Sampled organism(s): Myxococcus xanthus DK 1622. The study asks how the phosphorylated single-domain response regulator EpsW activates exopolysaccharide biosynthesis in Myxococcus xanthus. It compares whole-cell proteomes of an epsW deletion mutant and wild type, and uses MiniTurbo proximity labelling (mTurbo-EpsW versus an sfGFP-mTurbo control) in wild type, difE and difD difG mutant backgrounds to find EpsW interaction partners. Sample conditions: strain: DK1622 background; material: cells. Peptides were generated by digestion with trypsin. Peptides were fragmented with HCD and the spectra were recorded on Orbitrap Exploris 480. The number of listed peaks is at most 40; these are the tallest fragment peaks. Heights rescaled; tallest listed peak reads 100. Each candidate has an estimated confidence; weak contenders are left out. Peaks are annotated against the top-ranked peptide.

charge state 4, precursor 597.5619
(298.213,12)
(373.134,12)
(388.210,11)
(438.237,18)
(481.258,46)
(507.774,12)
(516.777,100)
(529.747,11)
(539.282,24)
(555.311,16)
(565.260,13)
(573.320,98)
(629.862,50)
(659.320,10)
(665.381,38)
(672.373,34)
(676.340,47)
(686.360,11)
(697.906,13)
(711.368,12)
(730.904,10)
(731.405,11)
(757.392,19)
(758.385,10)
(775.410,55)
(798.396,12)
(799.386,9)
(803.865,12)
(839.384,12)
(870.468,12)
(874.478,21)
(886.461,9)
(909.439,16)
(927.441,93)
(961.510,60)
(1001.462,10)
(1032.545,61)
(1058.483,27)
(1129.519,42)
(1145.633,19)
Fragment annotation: 438.237 = y3 +YQK, 539.282 = y4 +T, 676.340 = y5 +H, 775.410 = y6 +V, 388.210 = y6²⁺, 874.478 = y7 +V, 961.510 = y8 +S, 481.258 = y8²⁺, 1032.545 = y9 +A, 516.777 = y9²⁺, 1145.633 = y10 +L, 573.320 = y10²⁺, 629.862 = y11²⁺ +L, 665.381 = y12²⁺ +A, 730.904 = y13²⁺ +M, 672.373 = y18³⁺, 373.134 = b4, 711.368 = b7 +PKL, 798.396 = b8 +S, 927.441 = b9 +E, 1058.483 = b10 +M, 529.747 = b10²⁺, 1129.519 = b11 +A, 565.260 = b11²⁺, 659.320 = y5-NH3, 758.385 = y6-NH3, 507.774 = y9-H2O²⁺, 909.439 = b9-H2O, 298.213 = internal ALL, 555.311 = internal PKLSE, 731.405 = y13²⁺ isotope
First choice: GAEDPKLSEMALLASVVHTYQK
Chance of being right: 99%
Chemical formula: C105H171N27O34S | Theoretical neutral mass: 2386.2202 Da | Mass error: -0.7 ppm | Matched intensity: 90% | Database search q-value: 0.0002 | From protein: Propionyl-CoA carboxylase, alpha subunit (pccA, Q1DDA2) | Position in protein: 451-472 | Taxon: Myxococcus xanthus | Order taken from the database: G1-D4, P5-L7, Y20-K22